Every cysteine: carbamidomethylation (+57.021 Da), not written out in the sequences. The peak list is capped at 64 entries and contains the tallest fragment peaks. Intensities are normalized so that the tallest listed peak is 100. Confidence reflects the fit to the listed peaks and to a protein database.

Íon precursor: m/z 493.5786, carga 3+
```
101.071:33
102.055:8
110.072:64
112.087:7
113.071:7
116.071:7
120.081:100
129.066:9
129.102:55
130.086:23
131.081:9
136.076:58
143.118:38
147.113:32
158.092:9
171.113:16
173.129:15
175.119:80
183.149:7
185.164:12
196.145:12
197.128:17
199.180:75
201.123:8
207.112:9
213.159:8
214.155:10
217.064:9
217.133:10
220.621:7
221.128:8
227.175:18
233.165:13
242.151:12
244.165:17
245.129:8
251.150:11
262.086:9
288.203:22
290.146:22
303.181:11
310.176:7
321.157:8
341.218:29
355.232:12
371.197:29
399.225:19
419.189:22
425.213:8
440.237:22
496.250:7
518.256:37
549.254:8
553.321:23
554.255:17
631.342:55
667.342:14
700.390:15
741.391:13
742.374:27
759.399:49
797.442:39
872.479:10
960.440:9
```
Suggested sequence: M[Oxidation]NTAFTPFLHQR (confidence 99%)
Molecular formula: C66H99N19O18S
Matched intensity: 31%
Bond coverage: 7 of 11
Protein's organism: Homo sapiens
Stretches of unproven order: M1-N2, T3-T6
Peak annotations:
imm. Q: 101.071
imm. H: 110.072
imm. R-17: 112.087
imm. F: 120.081
y1-17: 158.092
y1: 175.119
y3(2+): 220.621
b2: 262.086
y2: 303.181
y6(2+): 399.225
y3: 440.237
y4: 553.321
y5: 700.390
y6: 797.442

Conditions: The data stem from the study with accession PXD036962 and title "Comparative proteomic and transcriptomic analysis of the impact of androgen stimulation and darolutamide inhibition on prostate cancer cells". Species sampled: Homo sapiens. Digestion protease: trypsin. Instrument and fragmentation method: Q Exactive Plus, HCD.